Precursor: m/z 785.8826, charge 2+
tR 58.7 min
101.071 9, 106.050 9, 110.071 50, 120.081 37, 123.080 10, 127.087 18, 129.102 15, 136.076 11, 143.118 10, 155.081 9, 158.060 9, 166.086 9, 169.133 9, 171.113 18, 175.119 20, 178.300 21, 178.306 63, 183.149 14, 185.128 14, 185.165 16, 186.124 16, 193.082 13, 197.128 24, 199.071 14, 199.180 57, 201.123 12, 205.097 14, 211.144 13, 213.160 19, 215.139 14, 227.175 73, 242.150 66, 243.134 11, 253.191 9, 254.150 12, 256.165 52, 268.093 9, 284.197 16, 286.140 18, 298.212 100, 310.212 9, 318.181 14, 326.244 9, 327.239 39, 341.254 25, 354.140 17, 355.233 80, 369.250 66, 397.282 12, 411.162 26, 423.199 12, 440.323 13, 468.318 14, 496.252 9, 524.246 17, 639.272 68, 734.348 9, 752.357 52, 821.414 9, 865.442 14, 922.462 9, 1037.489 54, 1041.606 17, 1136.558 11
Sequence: DTHGIDILGDVIESS (prob. 99%)
Elemental formula: C66H107N17O27
Calculated monoisotopic mass: 1569.7522 Da
Error: -1.0 ppm
Bond coverage: 11 of 14
Protein's organism: Scylla paramamosain
Neutral mass: 1569.751 Da
Residues whose order the peaks leave open: D1-H3, I12-E13
Fragment assignments: 106.050: y1+, 110.071: immonium H, 193.082: y2+, 199.071: b2-H2O+, 284.197: int. ILG, 286.140: int. GID, 354.140: b3+, 411.162: b4+, 423.199: int. HGID, 496.252: a5+, 524.246: b5+, 639.272: b6+, 734.348: b7-H2O+, 752.357: b7+, 865.442: b8+, 922.462: b9+, 1037.489: b10+, 1136.558: b11+

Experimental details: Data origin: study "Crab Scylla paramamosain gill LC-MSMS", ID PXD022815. Sample origin: Scylla paramamosain. Gill proteins extracted with 8 M urea and sonication, cleaned up, separated by SDS-PAGE in five fractions, in-gel trypsin digestion, fractions pooled; C18 nanoLC with 194 min gradient on Orbitrap Fusion Lumos, DDA HCD; MaxQuant LFQ. The enzyme used for digestion was trypsin. Mass spectrometer Orbitrap Fusion Lumos, fragmentation HCD.